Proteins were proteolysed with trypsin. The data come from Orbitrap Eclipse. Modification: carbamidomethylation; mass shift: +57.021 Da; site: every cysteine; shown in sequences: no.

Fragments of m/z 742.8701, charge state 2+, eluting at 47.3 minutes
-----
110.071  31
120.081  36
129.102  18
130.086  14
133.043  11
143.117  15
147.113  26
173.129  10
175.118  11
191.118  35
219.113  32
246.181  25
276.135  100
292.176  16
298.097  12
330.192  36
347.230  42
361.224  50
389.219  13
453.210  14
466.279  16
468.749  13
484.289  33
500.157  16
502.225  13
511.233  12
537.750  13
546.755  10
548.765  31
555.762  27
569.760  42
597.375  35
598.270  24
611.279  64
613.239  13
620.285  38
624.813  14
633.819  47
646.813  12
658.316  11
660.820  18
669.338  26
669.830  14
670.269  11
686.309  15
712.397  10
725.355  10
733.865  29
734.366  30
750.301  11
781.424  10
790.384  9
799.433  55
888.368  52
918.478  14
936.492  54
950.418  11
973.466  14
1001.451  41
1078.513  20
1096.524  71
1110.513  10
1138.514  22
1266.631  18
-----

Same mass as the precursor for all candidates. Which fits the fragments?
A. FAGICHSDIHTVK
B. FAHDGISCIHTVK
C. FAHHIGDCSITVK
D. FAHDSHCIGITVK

It's A: FAGICHSDIHTVK. b and y ions with a match: 23 for A, 15 for B, 11 for C and 11 for D.

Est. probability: 99%
Peaks accounted for:
110.071 imm H
120.081 imm F
129.102 y_1-H2O
130.086 y_1-NH3
133.043 imm C(cam)
147.113 y_1
191.118 a_2
219.113 b_2
246.181 y_2
276.135 b_3
298.097 internal-CH
347.230 y_3
361.224 a_4
389.219 b_4
453.210 internal-HSDI
466.279 y_4-H2O
468.749 y_8++
484.289 y_4
500.157 internal-CHSD
548.765 y_9++
569.760 b_10++
597.375 y_5
611.279 b_11-H2O++
620.285 b_11++
624.813 y_11-H2O++
633.819 y_11++
658.316 a_6
669.338 y_12++
686.309 b_6
712.397 y_6
733.865 parent-H2O++
734.366 parent-H2O++ isotope
781.424 y_7-H2O
799.433 y_7
888.368 b_8
918.478 y_8-H2O
936.492 y_8
1001.451 b_9
1078.513 y_9-H2O
1096.524 y_9
1110.513 a_10
1138.514 b_10
1266.631 y_11